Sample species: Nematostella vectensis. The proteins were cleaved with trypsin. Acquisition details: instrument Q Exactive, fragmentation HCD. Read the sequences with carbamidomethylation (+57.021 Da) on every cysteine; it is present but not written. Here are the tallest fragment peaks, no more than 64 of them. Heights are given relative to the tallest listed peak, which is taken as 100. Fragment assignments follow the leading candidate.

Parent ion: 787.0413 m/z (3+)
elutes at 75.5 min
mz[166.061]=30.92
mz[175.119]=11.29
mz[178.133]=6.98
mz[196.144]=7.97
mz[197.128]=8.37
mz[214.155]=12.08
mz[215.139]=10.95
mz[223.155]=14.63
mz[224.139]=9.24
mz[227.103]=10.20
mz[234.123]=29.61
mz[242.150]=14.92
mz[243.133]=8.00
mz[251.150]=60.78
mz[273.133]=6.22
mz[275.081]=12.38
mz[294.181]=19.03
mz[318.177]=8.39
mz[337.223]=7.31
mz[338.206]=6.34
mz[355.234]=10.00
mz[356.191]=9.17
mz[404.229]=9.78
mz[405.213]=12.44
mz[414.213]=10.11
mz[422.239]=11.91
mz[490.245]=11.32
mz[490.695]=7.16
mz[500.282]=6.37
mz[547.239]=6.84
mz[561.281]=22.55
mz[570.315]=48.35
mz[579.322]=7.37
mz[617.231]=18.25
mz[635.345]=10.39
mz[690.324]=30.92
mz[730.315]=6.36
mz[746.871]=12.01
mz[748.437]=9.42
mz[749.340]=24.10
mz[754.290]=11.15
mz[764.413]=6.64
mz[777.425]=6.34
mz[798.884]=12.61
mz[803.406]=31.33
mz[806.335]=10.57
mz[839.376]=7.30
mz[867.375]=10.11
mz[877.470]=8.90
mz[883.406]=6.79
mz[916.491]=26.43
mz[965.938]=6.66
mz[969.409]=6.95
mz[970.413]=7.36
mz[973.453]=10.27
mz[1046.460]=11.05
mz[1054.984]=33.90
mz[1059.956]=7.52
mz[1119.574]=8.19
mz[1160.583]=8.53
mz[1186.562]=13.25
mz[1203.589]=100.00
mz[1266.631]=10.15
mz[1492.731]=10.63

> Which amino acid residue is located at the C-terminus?
Lysine, written K.

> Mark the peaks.
ion	m/z
a2	223.155
b2	251.150
y2	294.181
y5^2+	318.177
y3-H2O	404.229
y3-NH3	405.213
b3	414.213
y3	422.239
b9^2+	547.239
y5	635.345
b6	730.315
y12^2+	746.871
y6	748.437
y18^3+	749.340
b13^2+	806.335
a7	839.376
b7	867.375
y7	877.470
y16^2+	973.453
y17-NH3^2+	1046.460
y17^2+	1054.984
y9	1119.574
y10	1266.631
y12	1492.731

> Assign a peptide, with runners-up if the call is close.
IHYNSDHPEFNQELNVQFK
Estimated confidence: firm